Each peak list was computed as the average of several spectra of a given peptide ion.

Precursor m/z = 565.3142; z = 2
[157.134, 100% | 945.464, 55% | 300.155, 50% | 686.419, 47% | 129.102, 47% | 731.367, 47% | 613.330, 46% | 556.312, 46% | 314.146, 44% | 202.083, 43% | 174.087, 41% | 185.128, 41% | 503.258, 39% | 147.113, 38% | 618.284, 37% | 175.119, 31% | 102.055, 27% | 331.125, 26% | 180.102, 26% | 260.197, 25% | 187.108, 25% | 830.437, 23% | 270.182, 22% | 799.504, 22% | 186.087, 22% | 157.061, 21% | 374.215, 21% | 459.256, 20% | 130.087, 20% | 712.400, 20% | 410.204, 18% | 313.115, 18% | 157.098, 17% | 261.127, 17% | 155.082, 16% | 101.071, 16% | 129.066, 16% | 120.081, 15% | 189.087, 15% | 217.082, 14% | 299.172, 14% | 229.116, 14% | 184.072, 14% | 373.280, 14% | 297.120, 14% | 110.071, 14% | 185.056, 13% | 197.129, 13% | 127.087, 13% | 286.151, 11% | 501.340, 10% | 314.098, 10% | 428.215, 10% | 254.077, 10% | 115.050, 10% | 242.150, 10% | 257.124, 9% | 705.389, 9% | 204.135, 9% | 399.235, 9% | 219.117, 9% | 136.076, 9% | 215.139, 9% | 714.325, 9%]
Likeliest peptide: NSELGQQILK
Est. probability: 0.99
Modified residues: none
Share of listed intensity explained: 40%
Backbone bonds with an ion: 7 of 9
Protein's organism: Escherichia coli
Order not shown by the fragments: N1-S2, G5-Q6
Peak annotations: 147.113 -> y1, 260.197 -> y2, 373.280 -> y3, 501.340 -> y4, 686.419 -> y6, 799.504 -> y7, 202.083 -> b2, 331.125 -> b3, 129.102 -> y1-H2O, 130.087 -> y1-NH3, 184.072 -> b2-H2O, 185.056 -> b2-NH3, 313.115 -> b3-H2O, 314.098 -> b3-NH3, 174.087 -> a2, 556.312 -> precursor-H2O 2+, 299.172 -> int(LGQ), 300.155 -> int(ELG), 314.146 -> int(GQQ), 428.215 -> int(ELGQ), 101.071 -> Q immonium, 102.055 -> E immonium

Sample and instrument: The sample is from Escherichia coli. Dissociation method: HCD.